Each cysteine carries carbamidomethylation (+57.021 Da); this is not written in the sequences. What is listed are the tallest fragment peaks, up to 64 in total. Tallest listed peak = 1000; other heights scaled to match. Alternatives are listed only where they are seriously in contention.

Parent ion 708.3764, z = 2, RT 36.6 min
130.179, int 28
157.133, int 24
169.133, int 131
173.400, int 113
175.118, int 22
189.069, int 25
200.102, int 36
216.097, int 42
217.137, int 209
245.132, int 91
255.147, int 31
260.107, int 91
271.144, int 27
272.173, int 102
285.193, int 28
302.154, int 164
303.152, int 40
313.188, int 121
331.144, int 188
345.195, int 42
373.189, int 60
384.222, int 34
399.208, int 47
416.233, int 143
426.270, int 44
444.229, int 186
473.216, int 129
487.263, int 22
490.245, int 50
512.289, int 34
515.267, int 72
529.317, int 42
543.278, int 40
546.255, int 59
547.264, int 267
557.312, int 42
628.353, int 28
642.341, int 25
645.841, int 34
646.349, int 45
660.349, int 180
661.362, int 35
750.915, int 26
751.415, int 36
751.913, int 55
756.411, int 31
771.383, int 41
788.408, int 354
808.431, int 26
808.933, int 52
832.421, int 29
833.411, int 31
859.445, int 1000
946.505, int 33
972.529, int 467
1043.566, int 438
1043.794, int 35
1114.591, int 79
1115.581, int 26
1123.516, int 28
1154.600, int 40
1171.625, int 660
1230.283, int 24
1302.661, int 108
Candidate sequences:
* IMGAAIAQLGW[Dioxidation]PR (good, 90%)
Modified residues: dioxidation on W11
Calculated monoisotopic mass: 1414.7391 Da
Precursor error: -0.6 ppm
Explained intensity: 80%
Bonds covered: 12 of 12
Source protein: L-glyceraldehyde 3-phosphate reductase (gpr1, A0A0D8FWV0)
Taxon: Ferrimicrobium acidiphilum
Precursor neutral mass: 1414.738 Da
Ion assignments: 175.118 = y1, 189.069 = internal-MG, 200.102 = internal-AQ, 217.137 = a2, 245.132 = b2, 255.147 = y2-NH3, 260.107 = internal-MGA, 272.173 = y2, 302.154 = b3, 313.188 = internal-IAQ, 331.144 = internal-MGAA, 345.195 = a4, 373.189 = b4, 384.222 = internal-AIAQ, 416.233 = a5, 426.270 = internal-IAQL, 444.229 = b5, 473.216 = y3-NH3, 490.245 = y3, 529.317 = a6, 547.264 = y4, 557.312 = b6, 628.353 = b7, 660.349 = y5, 756.411 = b8, 771.383 = y6-NH3, 788.408 = y6, 859.445 = y7, 972.529 = y8, 1043.566 = y9, 1154.600 = y11-NH3, 1171.625 = y11, 1302.661 = y12

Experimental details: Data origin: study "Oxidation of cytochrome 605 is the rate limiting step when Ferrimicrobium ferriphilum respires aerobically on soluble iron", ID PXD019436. The sample was obtained from Ferrimicrobium acidiphilum DSM 19497. The sample: run type: fraction series; strain: DSM 19497; material: cells; fraction: basic reverse phase fraction 06. Cleaved with trypsin. Spectra from Orbitrap Fusion, fragmentation method HCD.